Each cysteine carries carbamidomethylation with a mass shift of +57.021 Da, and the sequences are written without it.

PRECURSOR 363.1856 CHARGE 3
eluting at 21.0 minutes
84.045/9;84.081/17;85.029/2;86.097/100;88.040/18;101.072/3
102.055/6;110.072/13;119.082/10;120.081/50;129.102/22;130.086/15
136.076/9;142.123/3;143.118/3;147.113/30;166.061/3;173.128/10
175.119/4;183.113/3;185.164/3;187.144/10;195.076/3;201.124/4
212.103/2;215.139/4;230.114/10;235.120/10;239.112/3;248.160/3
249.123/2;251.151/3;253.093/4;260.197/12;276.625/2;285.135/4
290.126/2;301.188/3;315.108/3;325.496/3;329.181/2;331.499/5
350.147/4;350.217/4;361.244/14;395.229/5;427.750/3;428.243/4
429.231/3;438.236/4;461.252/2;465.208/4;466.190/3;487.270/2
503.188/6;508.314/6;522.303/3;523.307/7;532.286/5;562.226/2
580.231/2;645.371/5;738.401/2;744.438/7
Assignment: DPHTEFTLK
Estimated probability: 0.99
Modified residues: none
Intensity explained: 70%
Bonds covered: 6 of 8
Protein's organism: Homo sapiens
Matched peaks:
* 86.097 = imm(L/I)
* 120.081 = imm(F)
* 147.113 = y1
* 129.102 = y1-H2O
* 88.040 = a1
* 84.081 = imm(K-NH3)
* 130.086 = y1-NH3
* 361.244 = y3
* 110.072 = imm(H)
* 260.197 = y2
* 187.144 = internal-TL-CO
* 235.120 = internal-PH
* 84.045 = imm(E-H2O)
* 102.055 = imm(E)
* 508.314 = y4
* 438.236 = y7²⁺
* 215.139 = internal-TL
* 350.147 = b3
* 465.208 = internal-PHTE
* 195.076 = b2-H2O
* 429.231 = y7-H2O²⁺
* 239.112 = internal-HT
* 580.231 = b5
* 249.123 = internal-FT
* 738.401 = y6
* 562.226 = b5-H2O

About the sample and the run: Organism(s): Homo sapiens. The sample: material: dermis (de-epithelialized skin); extract: 0.5 M sodium chloride (loosely bound ECM fraction). Protease: trypsin. Mass spectrometer: Q Exactive.